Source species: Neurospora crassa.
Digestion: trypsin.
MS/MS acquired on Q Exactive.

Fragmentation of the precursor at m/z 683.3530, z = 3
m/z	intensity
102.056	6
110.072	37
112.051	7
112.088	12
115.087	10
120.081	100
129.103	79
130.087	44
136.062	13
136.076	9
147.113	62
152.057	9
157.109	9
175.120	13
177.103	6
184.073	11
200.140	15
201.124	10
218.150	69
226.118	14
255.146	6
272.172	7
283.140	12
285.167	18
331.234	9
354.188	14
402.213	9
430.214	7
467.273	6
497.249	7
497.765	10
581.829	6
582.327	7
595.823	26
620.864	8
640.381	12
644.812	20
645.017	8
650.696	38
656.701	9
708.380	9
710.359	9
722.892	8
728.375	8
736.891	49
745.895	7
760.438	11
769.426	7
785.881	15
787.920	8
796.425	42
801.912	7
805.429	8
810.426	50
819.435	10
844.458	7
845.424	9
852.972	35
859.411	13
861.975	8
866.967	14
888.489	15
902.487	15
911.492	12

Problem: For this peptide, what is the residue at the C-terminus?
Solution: Residue: lysine (K).

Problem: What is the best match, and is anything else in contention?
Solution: RQS[Phospho]LNEQRPVPQGFIAK
Match confidence: 0.99

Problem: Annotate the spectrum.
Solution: 102.056 immonium E, 112.088 immonium R-NH3, 120.081 immonium F, 129.103 y1-H2O, 130.087 y1-NH3, 147.113 y1, 200.140 y2-H2O, 201.124 y2-NH3, 218.150 y2, 226.118 internal PQ, 283.140 internal PQG, 285.167 b2, 331.234 y3, 354.188 b3-H3PO4, 467.273 b4-H3PO4, 497.765 b8-H3PO4++, 595.823 b10-H3PO4++, 620.864 y11++, 644.812 b10++, 650.696 precursor-H3PO4+++, 708.380 b12-H3PO4++, 710.359 b6-H3PO4, 736.891 b13-H3PO4++, 760.438 y7, 785.881 b13++, 810.426 b14-H3PO4++, 859.411 b14++, 866.967 b15-H3PO4++, 902.487 b16-H3PO4++

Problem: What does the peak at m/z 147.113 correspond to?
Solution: m/z 147.113 corresponds to y1, i.e. the last residue (K), charge 1+.

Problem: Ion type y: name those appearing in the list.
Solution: y1, y2, y3, y7 and y11.

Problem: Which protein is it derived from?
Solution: Conidiation-specific protein 8 (con-8, P10169), residues 149 to 165.

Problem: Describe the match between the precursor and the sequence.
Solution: We calculate m/z 683.3528, so the error is +0.4 ppm.